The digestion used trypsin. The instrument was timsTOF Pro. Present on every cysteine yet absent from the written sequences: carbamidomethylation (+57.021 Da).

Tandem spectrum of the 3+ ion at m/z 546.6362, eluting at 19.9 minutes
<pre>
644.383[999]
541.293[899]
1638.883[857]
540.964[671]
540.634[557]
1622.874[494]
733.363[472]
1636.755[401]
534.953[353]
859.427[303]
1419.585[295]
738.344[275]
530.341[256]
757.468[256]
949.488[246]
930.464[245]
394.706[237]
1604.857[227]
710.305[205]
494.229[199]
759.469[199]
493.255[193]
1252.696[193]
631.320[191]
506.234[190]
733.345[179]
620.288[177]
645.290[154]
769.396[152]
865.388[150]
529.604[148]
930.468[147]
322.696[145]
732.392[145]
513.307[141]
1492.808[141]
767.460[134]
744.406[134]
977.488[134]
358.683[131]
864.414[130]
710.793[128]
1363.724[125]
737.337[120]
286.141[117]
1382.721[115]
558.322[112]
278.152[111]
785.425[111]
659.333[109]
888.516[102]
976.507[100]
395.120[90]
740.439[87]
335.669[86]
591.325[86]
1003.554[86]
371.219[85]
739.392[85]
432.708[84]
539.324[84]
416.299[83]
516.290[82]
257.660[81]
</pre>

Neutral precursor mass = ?
By the relation M = (m/z − 1.00728) × 3, M is 1636.887 Da.

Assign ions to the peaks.
416.299 is y3+ | 530.341 is y4+ | 644.383 is y5+ | 322.696 is y5++ | 757.468 is y6+ | 888.516 is y7+ | 558.322 is y9++ | 1252.696 is y10+ | 732.392 is b12++ | 740.439 is y6-NH3+ | 1363.724 is y11-H2O+ | 1492.808 is y12-NH3+ | 506.234 is b4-NH3+ | 733.363 is b6-NH3+ | 432.708 is b7-NH3++ | 976.507 is b8-H2O+ | 977.488 is b8-NH3+ | 540.634 is precursor-H2O+++ | 540.964 is precursor-NH3+++ | 541.293 is precursor-NH3+++ 13C

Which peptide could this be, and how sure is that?
QKEHLNMLNNLKR
Probability: 0.99
Close rivals: none found

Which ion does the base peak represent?
m/z 644.383: y5+, the last 5 residues (NNLKR), charge 1+.

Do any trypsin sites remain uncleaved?
Yes: after K2 and K12 (2 in all).

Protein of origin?
Sec translocon accessory complex subunit YajC (CCNA_02071, A0A0H3CB17), residues 35 to 47.

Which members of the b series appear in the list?
b12.